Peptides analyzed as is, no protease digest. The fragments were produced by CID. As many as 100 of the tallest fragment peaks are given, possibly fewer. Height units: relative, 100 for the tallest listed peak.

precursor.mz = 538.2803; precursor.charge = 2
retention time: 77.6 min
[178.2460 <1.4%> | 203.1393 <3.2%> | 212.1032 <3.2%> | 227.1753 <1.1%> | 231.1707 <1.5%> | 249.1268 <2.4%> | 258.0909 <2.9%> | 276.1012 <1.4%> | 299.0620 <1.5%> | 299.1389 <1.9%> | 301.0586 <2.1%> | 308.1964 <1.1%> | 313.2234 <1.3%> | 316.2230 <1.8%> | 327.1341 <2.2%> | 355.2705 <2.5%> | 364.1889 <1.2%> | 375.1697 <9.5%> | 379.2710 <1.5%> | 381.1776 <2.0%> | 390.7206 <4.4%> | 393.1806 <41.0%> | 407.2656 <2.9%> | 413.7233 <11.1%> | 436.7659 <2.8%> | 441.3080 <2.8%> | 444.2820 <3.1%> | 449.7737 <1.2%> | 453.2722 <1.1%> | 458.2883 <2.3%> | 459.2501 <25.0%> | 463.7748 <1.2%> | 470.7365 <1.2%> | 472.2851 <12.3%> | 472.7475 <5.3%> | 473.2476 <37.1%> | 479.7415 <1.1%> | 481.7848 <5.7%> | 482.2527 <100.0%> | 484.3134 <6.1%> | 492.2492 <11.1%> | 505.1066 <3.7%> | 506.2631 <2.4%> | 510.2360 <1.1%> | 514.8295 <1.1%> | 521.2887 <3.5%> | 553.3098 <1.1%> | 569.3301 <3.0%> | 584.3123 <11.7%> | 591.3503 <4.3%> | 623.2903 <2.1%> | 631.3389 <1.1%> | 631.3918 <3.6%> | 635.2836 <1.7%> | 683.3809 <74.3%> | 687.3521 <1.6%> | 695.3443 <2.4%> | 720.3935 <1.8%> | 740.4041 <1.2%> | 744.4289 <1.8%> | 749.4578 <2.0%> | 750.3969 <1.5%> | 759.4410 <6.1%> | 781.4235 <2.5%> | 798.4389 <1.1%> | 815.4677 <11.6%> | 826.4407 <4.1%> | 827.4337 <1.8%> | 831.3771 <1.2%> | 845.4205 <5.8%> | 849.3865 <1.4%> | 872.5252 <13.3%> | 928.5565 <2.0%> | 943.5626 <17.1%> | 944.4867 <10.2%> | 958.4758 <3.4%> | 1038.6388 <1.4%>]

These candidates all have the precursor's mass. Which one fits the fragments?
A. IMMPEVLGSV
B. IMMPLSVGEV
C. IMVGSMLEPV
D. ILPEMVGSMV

Pick D, ILPEMVGSMV. The matched b and y ions number 1 for A, 1 for B, 1 for C and 12 for D.

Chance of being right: 99%
Marked peaks: y2 = 249.1268 | y4 = 393.1806 | y5 = 492.2492 | y6 = 623.2903 | y8 = 849.3865 | b2 = 227.1753 | b4 = 453.2722 | b5 = 584.3123 | b6 = 683.3809 | b7 = 740.4041 | b8 = 827.4337 | b9 = 958.4758 | y4-H2O = 375.1697 | y8-H2O = 831.3771 | internal GSM-H2O = 258.0909 | internal GSM = 276.1012
Likely co-fragmented peptide: KLLEFQLAL (2+), giving y2 = 203.1393 | y3 = 316.2230 | b3 = 355.2705 | y4 = 444.2820 | b4 = 484.3134 | y5 = 591.3503 | y6 = 720.3935 | b6 = 759.4410 | b7 = 872.5252 | b8 = 943.5626